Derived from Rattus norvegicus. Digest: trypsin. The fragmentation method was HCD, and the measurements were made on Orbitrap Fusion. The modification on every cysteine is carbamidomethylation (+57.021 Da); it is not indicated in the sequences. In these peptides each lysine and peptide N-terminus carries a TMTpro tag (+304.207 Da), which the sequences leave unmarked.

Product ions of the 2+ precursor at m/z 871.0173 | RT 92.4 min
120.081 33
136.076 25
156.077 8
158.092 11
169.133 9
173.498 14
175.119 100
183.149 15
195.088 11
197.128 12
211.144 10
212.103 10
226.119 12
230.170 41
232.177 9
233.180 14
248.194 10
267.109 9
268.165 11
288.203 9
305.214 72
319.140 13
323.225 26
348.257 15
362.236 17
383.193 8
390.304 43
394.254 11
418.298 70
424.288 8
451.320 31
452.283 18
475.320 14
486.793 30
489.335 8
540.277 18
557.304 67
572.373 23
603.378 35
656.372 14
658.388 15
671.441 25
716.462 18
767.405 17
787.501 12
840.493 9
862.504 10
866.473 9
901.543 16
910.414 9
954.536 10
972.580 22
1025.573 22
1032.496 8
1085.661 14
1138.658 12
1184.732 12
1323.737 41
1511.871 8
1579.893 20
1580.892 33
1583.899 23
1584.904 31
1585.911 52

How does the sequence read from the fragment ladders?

Precursor m/z = 871.0173, charge = 2+, neutral mass = 1740.020 Da.

y ions: C-terminus first, starting mass water plus a proton (19.018):
y1 175.119: +156.101 = R
y 557.304: +382.185 = a gap of unknown composition
y 656.372: +99.068 = V
y 840.493: +184.121 = maybe A + L/I; order not shown
y 954.536: +114.043 = N
y 1025.573: +71.037 = A
y 1138.658: +113.085 = L/I
y 1323.737: +185.079 = maybe A + N, or G + Q; order not shown
How far from the last y ion to MH+? 417.29 = L/I with the terminal +304.21

From the N-terminus, the b series, with one proton (1.007) as its origin:
b1 418.298: +417.291 = L/I with the terminal +304.21
b2 475.320: +57.022 = G
b3 603.378: +128.058 = Q
b4 716.462: +113.084 = L/I
b5 787.501: +71.039 = A
b6 901.543: +114.042 = N
b7 972.580: +71.037 = A
b8 1085.661: +113.081 = L/I
b9 1184.732: +99.071 = V

So far the sequence reads LGQLANALV[382.185]R, with masses in place of the unread parts. Any L could be I.

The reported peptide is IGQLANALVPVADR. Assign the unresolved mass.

382.185: PVAD, 382.185 by calculation
Peptide mass: 1740.022 Da (calculated).

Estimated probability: 99%
Peak labels: 175.119 [y1+], 557.304 [y5+], 656.372 [y6+], 840.493 [y8+], 954.536 [y9+], 1025.573 [y10+], 1138.658 [y11+], 1323.737 [y13+], 418.298 [b1+], 475.320 [b2+], 603.378 [b3+], 716.462 [b4+], 787.501 [b5+], 901.543 [b6+], 972.580 [b7+], 1085.661 [b8+], 1184.732 [b9+], 158.092 [y1-NH3+], 540.277 [y5-NH3+], 390.304 [a1+], 862.504 [prec-NH3++], 169.133 [internal VP-CO], 197.128 [internal VP], 268.165 [internal PVA], 383.193 [internal PVAD], 305.214 [cleaved tag]